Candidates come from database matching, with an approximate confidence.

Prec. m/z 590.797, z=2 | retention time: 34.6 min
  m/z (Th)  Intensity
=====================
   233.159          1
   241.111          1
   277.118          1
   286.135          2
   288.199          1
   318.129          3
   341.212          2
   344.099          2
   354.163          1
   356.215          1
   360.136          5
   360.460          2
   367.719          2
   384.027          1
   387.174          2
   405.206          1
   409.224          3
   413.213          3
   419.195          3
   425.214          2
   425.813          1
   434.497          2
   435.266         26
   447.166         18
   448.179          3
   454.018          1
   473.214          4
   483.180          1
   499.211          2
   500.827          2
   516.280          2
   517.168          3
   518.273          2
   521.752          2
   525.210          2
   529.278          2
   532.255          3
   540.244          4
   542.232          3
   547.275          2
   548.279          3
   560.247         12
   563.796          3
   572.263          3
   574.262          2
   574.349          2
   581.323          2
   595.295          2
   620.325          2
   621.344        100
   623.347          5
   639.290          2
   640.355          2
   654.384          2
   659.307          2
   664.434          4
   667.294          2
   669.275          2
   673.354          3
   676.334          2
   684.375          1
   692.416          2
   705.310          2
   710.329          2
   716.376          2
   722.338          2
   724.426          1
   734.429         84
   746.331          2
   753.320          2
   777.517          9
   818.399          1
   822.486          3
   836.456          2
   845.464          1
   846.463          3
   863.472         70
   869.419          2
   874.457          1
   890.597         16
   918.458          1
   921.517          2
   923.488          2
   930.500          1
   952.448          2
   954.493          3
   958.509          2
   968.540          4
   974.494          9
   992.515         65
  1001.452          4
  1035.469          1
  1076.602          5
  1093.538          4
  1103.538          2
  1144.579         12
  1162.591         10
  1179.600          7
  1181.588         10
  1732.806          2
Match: STEELWFIR, near certain, 99%
Matched intensity: 64%; Backbone bonds with an ion: 7 of 8; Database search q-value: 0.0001; Organism: Periconia digitata; Precursor neutral mass: 1179.579 Da; Peptide ends: one end was not made by the enzyme; Order not fixed by the main ion series: I8-R9
Fragment matches:
mz,ion
288.199,y2
318.129,b3
360.136,int. TEE
367.719,y5(2+)
435.266,y3
447.166,b4
532.255,a5
542.232,b5-H2O
547.275,y8(2+)
560.247,b5
621.344,y4
734.429,y5
746.331,b6
845.464,y6-H2O
863.472,y6
974.494,y7-H2O
992.515,y7

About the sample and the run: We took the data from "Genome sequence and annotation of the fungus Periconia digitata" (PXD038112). In terms of species, the sample is from Periconia digitata. Experimental condition: strain: Y3 (CNCM I-4278); material: mycelium. Protease used: trypsin. Instrument used: timsTOF Pro.